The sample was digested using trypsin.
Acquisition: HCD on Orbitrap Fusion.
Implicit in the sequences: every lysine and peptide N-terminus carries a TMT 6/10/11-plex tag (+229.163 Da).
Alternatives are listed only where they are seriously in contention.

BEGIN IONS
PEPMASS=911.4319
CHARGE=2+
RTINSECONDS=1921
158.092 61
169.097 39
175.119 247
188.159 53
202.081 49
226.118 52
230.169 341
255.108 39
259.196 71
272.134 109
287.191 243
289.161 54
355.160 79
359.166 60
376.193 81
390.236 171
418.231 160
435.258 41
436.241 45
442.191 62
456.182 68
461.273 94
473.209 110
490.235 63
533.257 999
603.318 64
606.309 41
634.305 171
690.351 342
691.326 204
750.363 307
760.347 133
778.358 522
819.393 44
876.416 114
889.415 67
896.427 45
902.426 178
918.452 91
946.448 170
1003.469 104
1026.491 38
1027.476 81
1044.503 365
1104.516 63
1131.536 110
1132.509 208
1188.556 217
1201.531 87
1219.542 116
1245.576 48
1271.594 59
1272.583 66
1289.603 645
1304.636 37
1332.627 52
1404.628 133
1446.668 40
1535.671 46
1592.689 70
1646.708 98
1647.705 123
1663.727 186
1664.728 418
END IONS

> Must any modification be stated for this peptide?
Modifications to report: none.

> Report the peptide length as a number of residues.
The peptide has 16 residues.

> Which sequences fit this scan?
GMDTGSPAGESLNSNR (prob. 99%)

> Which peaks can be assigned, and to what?
y1-NH3 158.092; int PA 169.097; y1 175.119; int NS 202.081; int PAG 226.118; intact tag 230.169; a1 259.196; y2-NH3 272.134; b1 287.191; y2 289.161; int PAGE 355.160; y3-NH3 359.166; y3 376.193; a2 390.236; b2 418.231; int PAGES 442.191; y4-NH3 473.209; y4 490.235; b3 533.257; y5 603.318; a4 606.309; b4 634.305; y6 690.351; b5 691.326; a6 750.363; b6-H2O 760.347; b6 778.358; y7 819.393; y8 876.416; p-H2O++ 902.426; a8 918.452; b8 946.448; b9 1003.469; y10-H2O 1026.491; y10-NH3 1027.476; y10 1044.503; a10 1104.516; y11 1131.536; b10 1132.509; y12 1188.556; b11-H2O 1201.531; b11 1219.542; y13-H2O 1271.594; y13-NH3 1272.583; y13 1289.603; a12 1304.636; b12 1332.627; y14 1404.628; b13 1446.668; y15 1535.671